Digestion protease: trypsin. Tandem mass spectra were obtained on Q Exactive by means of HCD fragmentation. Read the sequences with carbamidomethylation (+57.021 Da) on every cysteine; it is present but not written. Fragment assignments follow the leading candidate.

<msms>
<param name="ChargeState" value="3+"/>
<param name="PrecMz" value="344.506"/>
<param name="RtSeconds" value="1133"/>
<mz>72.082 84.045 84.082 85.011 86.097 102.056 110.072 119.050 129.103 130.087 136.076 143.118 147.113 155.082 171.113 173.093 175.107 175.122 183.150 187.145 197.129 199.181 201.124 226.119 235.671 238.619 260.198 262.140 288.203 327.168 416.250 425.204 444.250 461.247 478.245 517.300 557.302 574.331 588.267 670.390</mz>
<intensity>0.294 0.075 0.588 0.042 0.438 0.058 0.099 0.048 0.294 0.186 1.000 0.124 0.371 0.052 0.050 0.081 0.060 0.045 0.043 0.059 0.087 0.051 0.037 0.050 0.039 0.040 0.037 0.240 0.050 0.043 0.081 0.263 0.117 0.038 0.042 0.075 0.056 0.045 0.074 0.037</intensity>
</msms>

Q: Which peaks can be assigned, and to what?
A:
147.113	y1 +K
262.140	y2 +D
425.204	y3 +Y
588.267	y4 +Y
173.093	b3^2+ +KSE
444.250	b4 +V
129.103	y1-H2O
130.087	y1-NH3
327.168	b3-H2O
416.250	a4
72.082	imm(V)
84.045	imm(E-H2O)
84.082	imm(K-NH3)
102.056	imm(E)
136.076	imm(Y)

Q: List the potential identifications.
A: KSEVYYDK
Chance of being right: 0.99

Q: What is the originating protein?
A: 11-beta-hydroxysteroid dehydrogenase 1 (Hsd11b1, P50172), residues 253 to 260.

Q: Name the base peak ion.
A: The peak at m/z 136.076 is the ion imm(Y), which here means the immonium ion of tyrosine.